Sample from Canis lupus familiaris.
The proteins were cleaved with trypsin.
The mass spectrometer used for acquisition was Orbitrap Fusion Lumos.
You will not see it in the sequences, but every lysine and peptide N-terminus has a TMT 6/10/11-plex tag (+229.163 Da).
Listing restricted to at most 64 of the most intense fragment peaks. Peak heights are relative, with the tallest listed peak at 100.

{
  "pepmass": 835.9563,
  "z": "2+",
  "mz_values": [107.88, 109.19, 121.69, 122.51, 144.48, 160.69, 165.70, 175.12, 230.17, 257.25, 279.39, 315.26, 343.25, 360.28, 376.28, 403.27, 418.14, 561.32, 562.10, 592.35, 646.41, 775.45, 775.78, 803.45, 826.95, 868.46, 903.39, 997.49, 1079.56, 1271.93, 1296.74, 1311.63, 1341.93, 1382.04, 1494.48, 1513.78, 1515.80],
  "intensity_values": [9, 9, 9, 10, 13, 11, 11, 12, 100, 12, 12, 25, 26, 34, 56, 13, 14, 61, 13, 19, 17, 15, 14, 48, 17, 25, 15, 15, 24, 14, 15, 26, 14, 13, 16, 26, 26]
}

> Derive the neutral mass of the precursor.
Taking the proton mass 1.00728 off the m/z and then multiplying by 2 gives 1669.898 Da.

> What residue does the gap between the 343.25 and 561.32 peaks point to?
Spacing 218.07 -> tryptophan (W) with dioxidation, residue mass 218.07.

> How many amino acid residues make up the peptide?
Length: 9 residues.

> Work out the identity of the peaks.
230.17 tag ion, 561.32 b2, 376.28 y1, 803.45 b4, 1311.63 y8-NH3, 343.25 b1, 315.26 a1, 868.46 y5, 1079.56 b6, 592.35 y3, 826.95 prec-H2O^2, 646.41 a3, 775.45 a4

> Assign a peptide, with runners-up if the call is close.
{"LW(diox)IEFESEK": "very likely"}

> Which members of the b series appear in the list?
b1, b2, b4 and b6.

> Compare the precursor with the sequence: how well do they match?
Error in ppm: +0.7 (calculated m/z 835.9557).

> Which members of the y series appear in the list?
y1, y3 and y5.

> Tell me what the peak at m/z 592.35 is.
Ion: y3. m/z: 592.35. Corresponds to the last 3 residues (SEK), charge 1+.